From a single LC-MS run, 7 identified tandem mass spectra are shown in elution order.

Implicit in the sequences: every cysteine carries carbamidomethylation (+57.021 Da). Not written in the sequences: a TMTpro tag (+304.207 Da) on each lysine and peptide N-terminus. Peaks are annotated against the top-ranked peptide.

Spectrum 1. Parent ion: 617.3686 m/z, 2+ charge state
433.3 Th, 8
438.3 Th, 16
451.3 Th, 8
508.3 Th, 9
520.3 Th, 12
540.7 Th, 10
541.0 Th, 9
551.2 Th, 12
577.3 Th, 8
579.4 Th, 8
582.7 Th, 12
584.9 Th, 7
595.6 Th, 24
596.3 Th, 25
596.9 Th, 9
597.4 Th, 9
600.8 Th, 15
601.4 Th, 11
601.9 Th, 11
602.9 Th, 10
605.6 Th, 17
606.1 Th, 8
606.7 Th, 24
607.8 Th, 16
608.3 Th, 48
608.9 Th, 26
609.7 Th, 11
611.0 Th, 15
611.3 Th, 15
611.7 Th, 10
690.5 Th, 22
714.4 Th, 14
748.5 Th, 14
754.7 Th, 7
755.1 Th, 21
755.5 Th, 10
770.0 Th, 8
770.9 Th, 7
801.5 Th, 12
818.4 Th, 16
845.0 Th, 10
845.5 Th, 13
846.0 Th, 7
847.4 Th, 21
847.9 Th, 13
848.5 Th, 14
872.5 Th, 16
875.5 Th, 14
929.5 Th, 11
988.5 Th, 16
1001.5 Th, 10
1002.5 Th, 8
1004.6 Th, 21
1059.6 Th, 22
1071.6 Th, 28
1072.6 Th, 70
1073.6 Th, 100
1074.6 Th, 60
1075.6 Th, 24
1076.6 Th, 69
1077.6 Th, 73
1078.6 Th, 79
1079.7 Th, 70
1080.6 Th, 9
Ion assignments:
714.4	y7
801.5	y8 +S
872.5	y9 +A
433.3	b2 +GA
520.3	b3 +S
577.3	b4 +G
690.5	b5 +I
818.4	b6 +Q
875.5	b7 +G
988.5	b8 +L
1059.6	b9 +A
608.3	p-H2O^2
Top hit: GASGIQGLAR
Confidence in the match: 90%
Formula: C46[13C]7H93N15[15N]2O16; Intensity explained: 16%; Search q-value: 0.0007; Order taken from the database: none

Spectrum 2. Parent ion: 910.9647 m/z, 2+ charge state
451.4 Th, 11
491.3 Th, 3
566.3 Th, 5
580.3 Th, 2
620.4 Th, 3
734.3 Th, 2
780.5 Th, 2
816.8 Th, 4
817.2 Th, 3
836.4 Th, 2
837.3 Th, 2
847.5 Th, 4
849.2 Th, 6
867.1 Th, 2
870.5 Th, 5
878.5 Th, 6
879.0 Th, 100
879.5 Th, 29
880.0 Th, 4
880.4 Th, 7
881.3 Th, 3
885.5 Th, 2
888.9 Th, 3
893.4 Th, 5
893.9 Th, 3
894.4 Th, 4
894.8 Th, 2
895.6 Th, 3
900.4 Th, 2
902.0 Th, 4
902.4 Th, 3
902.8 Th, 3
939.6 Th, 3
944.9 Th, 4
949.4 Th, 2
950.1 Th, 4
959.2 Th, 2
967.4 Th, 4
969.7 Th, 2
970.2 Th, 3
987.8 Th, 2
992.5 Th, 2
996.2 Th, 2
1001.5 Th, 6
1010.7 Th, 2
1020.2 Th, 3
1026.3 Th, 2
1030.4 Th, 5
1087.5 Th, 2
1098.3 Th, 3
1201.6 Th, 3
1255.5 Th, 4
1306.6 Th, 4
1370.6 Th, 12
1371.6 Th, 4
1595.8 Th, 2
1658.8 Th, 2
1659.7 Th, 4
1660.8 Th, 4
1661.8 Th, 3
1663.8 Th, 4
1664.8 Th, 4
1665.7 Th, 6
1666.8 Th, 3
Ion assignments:
451.4	y1 +K
566.3	y2 +D
780.5	y4 +TI
1087.5	y6 +CM(ox)
1201.6	y7 +N
491.3	b1 +W
620.4	b2 +E
734.3	b3 +N
894.4	b4 +C
1255.5	b7 +M(ox)TI
1370.6	b8 +D
902.0	p-H2O^2
1371.6	b8+i
Top hit: WENCM(ox)TIDK
Confidence in the match: 90%
Formula: C66[13C]14H127N15[15N]4O24S2; Intensity explained: 17%; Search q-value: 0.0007; Order taken from the database: T6-I7

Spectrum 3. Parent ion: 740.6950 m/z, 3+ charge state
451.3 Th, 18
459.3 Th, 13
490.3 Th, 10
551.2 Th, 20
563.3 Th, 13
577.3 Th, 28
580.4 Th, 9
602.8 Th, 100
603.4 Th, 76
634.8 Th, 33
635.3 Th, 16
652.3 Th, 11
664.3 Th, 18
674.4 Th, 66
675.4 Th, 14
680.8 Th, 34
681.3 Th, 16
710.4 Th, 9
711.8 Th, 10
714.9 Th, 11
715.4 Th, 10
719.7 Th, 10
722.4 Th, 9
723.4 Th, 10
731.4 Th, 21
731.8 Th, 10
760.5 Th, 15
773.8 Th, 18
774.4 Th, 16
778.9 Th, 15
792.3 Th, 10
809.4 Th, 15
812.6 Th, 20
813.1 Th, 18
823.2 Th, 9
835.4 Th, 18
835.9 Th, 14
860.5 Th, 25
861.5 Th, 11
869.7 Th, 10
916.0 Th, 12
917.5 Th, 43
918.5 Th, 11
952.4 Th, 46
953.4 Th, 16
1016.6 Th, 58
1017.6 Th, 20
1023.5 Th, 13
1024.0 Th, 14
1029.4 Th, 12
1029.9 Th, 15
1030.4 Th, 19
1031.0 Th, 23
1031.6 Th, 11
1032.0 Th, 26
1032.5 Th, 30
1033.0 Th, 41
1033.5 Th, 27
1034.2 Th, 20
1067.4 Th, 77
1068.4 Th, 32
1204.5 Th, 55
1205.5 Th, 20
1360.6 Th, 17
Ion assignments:
551.2	y4
664.3	y5 +L
792.3	y6 +Q
952.4	y7 +C
1067.4	y8 +D
1204.5	y9 +H
602.8	y9^2
652.3	y10^2 +V
1360.6	y11 +G
680.8	y11^2
773.8	y12^2 +W
809.4	y13^2 +A
490.3	b3 +GAG
603.4	b4 +L
674.4	b5 +A
860.5	b6 +W
917.5	b7 +G
1016.6	b8 +V
577.3	b9^2 +H
634.8	b10^2 +D
714.9	b11^2 +C
778.9	b12^2 +Q
835.4	b13^2 +L
1023.5	b16^2 +CSE
675.4	b5+i
861.5	b6+i
918.5	b7+i
953.4	y7+i
1017.6	b8+i
1068.4	y8+i
1205.5	y9+i
Top hit: GAGLAWGVHDCQLCSER
Confidence in the match: 99%
Formula: C87[13C]7H147N27[15N]2O29S2; Intensity explained: 64%; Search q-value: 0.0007; Order taken from the database: G1-G3, C14-E16

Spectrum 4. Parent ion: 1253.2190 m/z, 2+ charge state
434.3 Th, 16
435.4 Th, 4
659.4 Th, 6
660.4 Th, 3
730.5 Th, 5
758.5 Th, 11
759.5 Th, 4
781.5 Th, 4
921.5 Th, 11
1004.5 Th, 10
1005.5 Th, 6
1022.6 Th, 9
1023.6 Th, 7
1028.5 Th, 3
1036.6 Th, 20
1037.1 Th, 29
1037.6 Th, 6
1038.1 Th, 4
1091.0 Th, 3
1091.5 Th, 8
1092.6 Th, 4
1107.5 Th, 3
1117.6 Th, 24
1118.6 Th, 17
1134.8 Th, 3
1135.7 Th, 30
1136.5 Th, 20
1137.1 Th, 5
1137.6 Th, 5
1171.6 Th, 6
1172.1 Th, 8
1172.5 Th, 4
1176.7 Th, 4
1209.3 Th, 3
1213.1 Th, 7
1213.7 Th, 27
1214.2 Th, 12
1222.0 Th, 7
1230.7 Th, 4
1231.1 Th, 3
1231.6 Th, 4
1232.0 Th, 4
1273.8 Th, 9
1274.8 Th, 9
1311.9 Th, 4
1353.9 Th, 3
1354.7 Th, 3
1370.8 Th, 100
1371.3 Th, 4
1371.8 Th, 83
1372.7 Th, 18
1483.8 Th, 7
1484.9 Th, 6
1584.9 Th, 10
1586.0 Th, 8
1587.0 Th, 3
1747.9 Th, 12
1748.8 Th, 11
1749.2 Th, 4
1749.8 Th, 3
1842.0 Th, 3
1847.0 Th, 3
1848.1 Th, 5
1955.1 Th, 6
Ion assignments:
1176.7	y7
1273.8	y8 +P
1370.8	y9 +P
1483.8	y10 +L
1584.9	y11 +T
1747.9	y12 +Y
1847.0	y13 +V
1036.6	y15^2 +PQ
434.3	b1 +E
659.4	b3 +PQ
758.5	b4 +V
921.5	b5 +Y
1022.6	b6 +T
1135.7	b7 +L
1353.9	y9-NH3
1004.5	b6-H2O
1117.6	b7-H2O
1311.9	b9-H2O
730.5	a4
435.4	b1+i
660.4	b3+i
759.5	b4+i
1023.6	b6+i
1136.5	b7+i
1484.9	y10+i
1586.0	y11+i
1748.8	y12+i
1848.1	y13+i
Top hit: EPQVYTLPPPREELTK
Confidence in the match: 99%
Formula: C102[13C]14H187N23[15N]4O33; Intensity explained: 53%; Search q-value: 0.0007; Order taken from the database: P2-Q3, P10-K16

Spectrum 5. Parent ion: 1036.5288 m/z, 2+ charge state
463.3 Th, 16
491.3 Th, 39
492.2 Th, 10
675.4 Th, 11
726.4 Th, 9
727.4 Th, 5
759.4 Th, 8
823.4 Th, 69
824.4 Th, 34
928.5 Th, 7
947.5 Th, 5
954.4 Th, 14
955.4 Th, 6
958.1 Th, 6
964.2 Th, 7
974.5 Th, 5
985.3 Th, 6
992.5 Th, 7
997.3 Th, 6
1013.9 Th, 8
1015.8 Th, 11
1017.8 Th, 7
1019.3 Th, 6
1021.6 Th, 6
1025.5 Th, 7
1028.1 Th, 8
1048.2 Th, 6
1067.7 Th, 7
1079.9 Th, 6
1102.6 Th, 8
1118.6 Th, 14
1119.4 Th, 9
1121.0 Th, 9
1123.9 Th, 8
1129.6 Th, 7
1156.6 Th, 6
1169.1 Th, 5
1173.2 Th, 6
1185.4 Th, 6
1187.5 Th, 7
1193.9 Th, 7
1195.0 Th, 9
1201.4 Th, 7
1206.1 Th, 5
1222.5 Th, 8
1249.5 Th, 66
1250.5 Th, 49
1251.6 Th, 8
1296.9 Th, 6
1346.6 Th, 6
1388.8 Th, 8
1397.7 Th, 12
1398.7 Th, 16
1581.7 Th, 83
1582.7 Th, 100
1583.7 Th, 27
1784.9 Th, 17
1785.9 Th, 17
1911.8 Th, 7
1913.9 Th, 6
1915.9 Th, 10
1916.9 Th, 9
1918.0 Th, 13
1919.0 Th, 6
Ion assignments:
726.4	y6
823.4	y7 +P
954.4	y8 +M
1025.5	y9 +A
1397.7	y13
1581.7	y15 +PS
491.3	b1 +W
675.4	b3 +PS
1118.6	b8
1249.5	b9 +M
1346.6	b10 +P
1784.9	b14
928.5	b6-H2O
463.3	a1
492.2	b1+i
727.4	y6+i
824.4	y7+i
955.4	y8+i
1250.5	b9+i
1582.7	y15+i
1785.9	b14+i
Top hit: WPSPSSTAMPPPEDLR
Confidence in the match: 90%
Formula: C86[13C]7H143N21[15N]2O28S; Intensity explained: 64%; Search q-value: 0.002; Order taken from the database: P2-S3, P4-T7, P11-D14, L15-R16

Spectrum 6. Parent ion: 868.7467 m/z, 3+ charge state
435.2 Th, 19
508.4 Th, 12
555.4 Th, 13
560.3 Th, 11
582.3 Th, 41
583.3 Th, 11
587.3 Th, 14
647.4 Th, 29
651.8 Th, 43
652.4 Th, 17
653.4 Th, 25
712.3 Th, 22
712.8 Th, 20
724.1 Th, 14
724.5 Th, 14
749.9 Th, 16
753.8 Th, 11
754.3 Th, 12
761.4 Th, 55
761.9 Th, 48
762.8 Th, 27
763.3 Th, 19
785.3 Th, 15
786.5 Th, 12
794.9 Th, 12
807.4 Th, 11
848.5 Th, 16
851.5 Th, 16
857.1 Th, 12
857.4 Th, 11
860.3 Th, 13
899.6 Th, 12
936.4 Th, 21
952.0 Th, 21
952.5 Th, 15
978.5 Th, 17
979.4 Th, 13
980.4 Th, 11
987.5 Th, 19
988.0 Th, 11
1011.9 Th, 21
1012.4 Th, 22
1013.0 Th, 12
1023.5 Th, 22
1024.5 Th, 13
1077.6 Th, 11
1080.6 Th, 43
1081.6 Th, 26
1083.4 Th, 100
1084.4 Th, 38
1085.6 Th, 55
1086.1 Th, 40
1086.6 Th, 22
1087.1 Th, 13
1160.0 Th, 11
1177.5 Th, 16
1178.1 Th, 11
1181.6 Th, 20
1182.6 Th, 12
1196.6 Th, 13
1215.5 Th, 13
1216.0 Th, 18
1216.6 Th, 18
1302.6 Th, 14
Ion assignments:
435.2	y3 +FIR
582.3	y4 +F
653.4	y5 +A
1023.5	y8 +PCL
1080.6	y9 +G
1181.6	y10 +T
761.4	y13^2 +PNE
899.6	y15^2 +EM(ox)
647.4	b3 +QDV
807.4	b4 +C
936.4	b5 +E
1083.4	b6 +M(ox)
712.3	b9^2 +PNE
763.3	b10^2 +T
1012.4	b15^2
1085.6	b16^2 +F
1216.0	b18^2 +FI
753.8	b10-H2O^2
583.3	y4+i
1024.5	y8+i
1081.6	y9+i
1084.4	b6+i
1182.6	y10+i
Top hit: QDVCEM(ox)PNETGPCLAFFIR
Confidence in the match: 99%
Formula: C106[13C]7H175N27[15N]2O35S3; Intensity explained: 48%; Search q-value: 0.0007; Order taken from the database: Q1-V3, P7-E9, P12-L14, F17-I18

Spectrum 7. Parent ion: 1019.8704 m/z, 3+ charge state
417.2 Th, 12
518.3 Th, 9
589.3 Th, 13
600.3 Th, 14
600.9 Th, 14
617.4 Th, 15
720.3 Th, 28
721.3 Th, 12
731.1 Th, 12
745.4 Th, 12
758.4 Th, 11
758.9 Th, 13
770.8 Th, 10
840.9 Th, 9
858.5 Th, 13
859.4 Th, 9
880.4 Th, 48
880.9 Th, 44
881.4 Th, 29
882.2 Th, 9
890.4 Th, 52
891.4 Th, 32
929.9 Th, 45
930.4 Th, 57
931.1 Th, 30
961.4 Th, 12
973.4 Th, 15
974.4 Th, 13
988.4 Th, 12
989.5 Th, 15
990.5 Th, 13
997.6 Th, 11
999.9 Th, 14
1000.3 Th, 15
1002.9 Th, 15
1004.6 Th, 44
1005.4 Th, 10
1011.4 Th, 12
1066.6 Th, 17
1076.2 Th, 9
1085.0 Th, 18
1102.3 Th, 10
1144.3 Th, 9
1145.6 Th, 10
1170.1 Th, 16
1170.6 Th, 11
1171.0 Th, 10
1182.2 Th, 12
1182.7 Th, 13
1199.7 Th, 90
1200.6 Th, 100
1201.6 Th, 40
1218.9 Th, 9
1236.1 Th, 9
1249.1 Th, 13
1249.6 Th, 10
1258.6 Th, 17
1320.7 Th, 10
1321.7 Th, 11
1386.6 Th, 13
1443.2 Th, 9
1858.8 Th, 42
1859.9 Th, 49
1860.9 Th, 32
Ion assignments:
417.2	y5
518.3	y6 +T
589.3	y7 +A
720.3	y8 +M
890.4	y10 +GI
989.5	y11 +V
1199.7	y13 +PI
617.4	b3 +QAL
745.4	b4 +Q
858.5	b5 +L
973.4	b6 +D
1145.6	b8 +GD
1258.6	b9 +L
1386.6	b10 +Q
880.4	b13^2 +EDE
1858.8	b14 +V
930.4	b14^2
1085.0	b17^2 +PIV
1321.7	b22^2
600.3	y13^2 or b3-NH3
721.3	y8+i
859.4	b5+i
891.4	y10+i
1859.9	b14+i
Top hit: QALQLDGDLQEDEVPIVGIMATGGGAR
Confidence in the match: 99%
Formula: C124[13C]7H218N34[15N]2O45S; Intensity explained: 45%; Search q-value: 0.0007; Order taken from the database: Q1-L3, G7-D8, E11-E13, P15-I16, G18-I19, G23-R27

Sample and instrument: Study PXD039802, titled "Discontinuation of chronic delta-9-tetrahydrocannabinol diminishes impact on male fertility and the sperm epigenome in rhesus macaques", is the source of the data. Sample: Macaca mulatta. Sample details: run type: fraction series; material: seminal fluid; mixed conditions: pre-THC, moderate THC, heavy THC and post-discontinuation samples plus pooled reference. The protease used was trypsin. Spectrometer: Orbitrap Fusion. MS2 resolution: low (0.5 m/z tolerance).